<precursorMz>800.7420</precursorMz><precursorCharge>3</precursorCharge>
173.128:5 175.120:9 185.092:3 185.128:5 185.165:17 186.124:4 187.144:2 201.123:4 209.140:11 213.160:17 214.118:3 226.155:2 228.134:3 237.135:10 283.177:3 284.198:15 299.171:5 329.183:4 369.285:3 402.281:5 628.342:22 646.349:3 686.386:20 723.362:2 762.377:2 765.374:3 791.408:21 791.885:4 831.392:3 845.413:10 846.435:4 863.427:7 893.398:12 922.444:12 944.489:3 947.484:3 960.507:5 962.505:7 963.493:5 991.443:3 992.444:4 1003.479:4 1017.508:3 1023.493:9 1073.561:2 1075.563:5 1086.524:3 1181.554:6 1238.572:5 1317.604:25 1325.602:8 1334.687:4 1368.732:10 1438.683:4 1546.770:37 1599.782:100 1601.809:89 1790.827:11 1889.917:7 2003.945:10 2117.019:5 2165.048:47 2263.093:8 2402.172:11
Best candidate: VIAINVEDPDSSSLNSIEDVRK [90%]
PTMs: none
Formula: C101H170N28O39
Monoisotopic mass: 2399.2180 Da
Matched intensity: 24%
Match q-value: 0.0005
Protein: inorganic diphosphatase (ppa2, A0A0R4IRJ2)
Protein positions: 209-230
Organism: Danio rerio
Peak identities:
- a2, 185.165
- b2, 213.160
- b3, 284.198
- AIN internal, 299.171
- y3, 402.281
- y5-H2O, 628.342
- y5, 646.349
- y14-NH3^2+, 765.374
- y15^2+, 831.392
- y8, 960.507
- y12, 1334.687
- y14, 1546.770
- y16, 1790.827
- y17, 1889.917
- y18, 2003.945
- y19, 2117.019

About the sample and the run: Taxon: Danio rerio. The study asks how Notch signaling affects bone regeneration after mandibular injury in zebrafish, using pharmacological Notch inhibition and conditional transgenic Notch stimulation. Proteomics of the regenerating mandible tissue was used to examine how Notch shapes the metabolic landscape of the callus. Recorded for this sample: material: regenerating mandible tissue. Protease for the digest: trypsin. Which instrument? Q Exactive HF. Processing: isotope clusters collapsed and converted to charge 1; other peaks left as measured.